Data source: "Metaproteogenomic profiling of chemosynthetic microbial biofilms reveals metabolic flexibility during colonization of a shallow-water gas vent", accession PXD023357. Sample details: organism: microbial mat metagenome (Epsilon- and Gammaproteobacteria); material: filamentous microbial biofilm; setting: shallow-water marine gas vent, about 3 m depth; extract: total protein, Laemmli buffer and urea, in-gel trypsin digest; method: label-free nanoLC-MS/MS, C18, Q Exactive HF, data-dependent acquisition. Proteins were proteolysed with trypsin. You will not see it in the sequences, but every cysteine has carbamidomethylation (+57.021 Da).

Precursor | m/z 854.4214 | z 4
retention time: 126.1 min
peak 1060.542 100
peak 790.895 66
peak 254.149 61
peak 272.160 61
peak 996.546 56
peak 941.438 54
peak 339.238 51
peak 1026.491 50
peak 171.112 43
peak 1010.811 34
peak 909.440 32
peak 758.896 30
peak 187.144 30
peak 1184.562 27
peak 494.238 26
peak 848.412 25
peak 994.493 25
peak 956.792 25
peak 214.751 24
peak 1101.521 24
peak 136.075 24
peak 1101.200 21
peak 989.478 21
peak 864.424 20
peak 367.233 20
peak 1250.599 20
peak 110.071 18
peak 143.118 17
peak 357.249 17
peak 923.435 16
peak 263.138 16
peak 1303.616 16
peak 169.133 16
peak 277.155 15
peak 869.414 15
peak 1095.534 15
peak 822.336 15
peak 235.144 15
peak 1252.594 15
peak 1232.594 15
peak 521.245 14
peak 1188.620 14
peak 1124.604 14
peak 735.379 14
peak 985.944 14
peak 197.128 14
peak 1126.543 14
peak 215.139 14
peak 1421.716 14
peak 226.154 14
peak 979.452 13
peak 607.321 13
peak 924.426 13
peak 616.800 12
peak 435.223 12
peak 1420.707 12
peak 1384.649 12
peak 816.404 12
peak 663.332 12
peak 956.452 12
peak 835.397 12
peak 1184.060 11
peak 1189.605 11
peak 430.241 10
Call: IGTIYVYTHDSIGLGEDGPTHQPVEQLATM[+15.9949]R
Probability: 99%
Formula: C149H232N40O50S; Mass error: +0.1 ppm; Explained intensity: 81%; Backbone bonds with an ion: 21 of 30; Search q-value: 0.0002
Interpreted peaks: y4 494.238, y5 607.321, y6 735.379, y7 864.424, y9 1060.542, y11++ 663.332, y14++ 790.895, y15++ 848.412, y17++ 941.438, y19++ 1026.491, y21++ 1126.543, y22++ 1184.060, y23++ 1252.594, y23+++ 835.397, y25++ 1384.649, y25+++ 923.435, y26+++ 956.452, y27+++ 1010.811, y30+++ 1101.200, b2 171.112, b3 272.160, b11 1250.599, b13 1420.707, y4-CH4SO 430.241, y9-CH4SO 996.546, y10-CH4SO 1124.604, y14-CH4SO++ 758.896, y15-CH4SO++ 816.404, y17-CH4SO++ 909.440, y19-CH4SO++ 994.493, b3-H2O 254.149, b4-H2O 367.233, b11-H2O 1232.594, b11-H2O++ 616.800, a2 143.118, int PV-CO 169.133, int TI-CO 187.144, int PV 197.128, int TI 215.139, int YV-CO 235.144, int YV 263.138, int IY 277.155, int GTIY 435.223, imm. H 110.071, imm. Y 136.075, y26+++ isotope 956.792, y22++ isotope 1184.562, b13 isotope 1421.716